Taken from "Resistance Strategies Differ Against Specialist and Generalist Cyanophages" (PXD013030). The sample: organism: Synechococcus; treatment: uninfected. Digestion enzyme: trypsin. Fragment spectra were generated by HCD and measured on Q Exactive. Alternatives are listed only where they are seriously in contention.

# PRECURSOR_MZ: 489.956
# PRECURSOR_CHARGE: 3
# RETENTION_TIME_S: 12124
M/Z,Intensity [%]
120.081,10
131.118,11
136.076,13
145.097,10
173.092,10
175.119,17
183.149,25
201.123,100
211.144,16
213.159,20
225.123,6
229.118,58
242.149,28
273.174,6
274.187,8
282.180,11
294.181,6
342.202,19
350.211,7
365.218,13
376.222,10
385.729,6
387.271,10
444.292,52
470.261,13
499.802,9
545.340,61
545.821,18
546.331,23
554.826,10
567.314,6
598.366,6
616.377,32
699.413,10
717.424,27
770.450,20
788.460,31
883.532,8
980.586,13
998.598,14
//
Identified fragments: 175.119 = y1, 274.187 = y2, 387.271 = y3, 444.292 = y4, 545.340 = y5, 273.174 = y5++, 616.377 = y6, 717.424 = y7, 788.460 = y8, 998.598 = y10, 499.802 = y10++, 376.222 = y11+++, 229.118 = b2, 342.202 = b3, 470.261 = b4, 567.314 = b5, 598.366 = y6-H2O, 699.413 = y7-H2O, 350.211 = y7-H2O++, 770.450 = y8-H2O, 385.729 = y8-H2O++, 883.532 = y9-H2O, 980.586 = y10-H2O, 554.826 = y11-H2O++, 201.123 = a2, 145.097 = AT-CO internal, 173.092 = AT internal, 183.149 = PL-CO internal, 211.144 = PL internal, 213.159 = LV internal, 242.149 = LQ internal, 282.180 = PLA internal
Best candidate: DLLQPLATATGLVR 99%
Modifications: none | Calculated monoisotopic mass: 1466.8457 Da | Explained intensity: 87% | Cleavages seen: 12 of 13 | Stretches of unproven order: D1-L2